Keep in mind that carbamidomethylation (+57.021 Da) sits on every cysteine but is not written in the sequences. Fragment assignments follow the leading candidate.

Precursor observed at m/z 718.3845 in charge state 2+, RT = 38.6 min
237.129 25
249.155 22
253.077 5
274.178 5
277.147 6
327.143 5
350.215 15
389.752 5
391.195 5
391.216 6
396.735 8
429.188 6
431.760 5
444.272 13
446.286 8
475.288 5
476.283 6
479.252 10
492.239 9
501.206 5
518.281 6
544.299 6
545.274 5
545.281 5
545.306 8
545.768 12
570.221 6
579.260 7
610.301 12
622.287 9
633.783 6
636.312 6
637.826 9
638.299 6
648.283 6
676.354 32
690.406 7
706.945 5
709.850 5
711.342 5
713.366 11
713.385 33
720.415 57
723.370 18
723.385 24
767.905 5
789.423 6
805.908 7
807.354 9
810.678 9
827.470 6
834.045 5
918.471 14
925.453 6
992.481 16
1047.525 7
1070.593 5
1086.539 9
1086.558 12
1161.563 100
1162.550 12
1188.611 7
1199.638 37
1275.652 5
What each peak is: 713.385 y7 | 1086.558 y10 | 1199.638 y11 | 350.215 b3 | 479.252 b4 | 610.301 b5 | 723.385 b6 | 992.481 b9 | 545.274 b10++ | 1188.611 b11
Sequence: HVIEMLPGDPVTK
Confidence: 99%
Elemental formula: C64H106N16O19S; Calculated monoisotopic mass: 1434.7541 Da; Explained intensity: 23%; Cleavages seen: 8 of 12

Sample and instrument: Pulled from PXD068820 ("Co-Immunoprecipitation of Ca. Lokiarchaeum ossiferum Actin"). The sample was sourced from Candidatus Lokiarchaeum ossiferum. Protease: trypsin. The instrument in this experiment was timsTOF HT.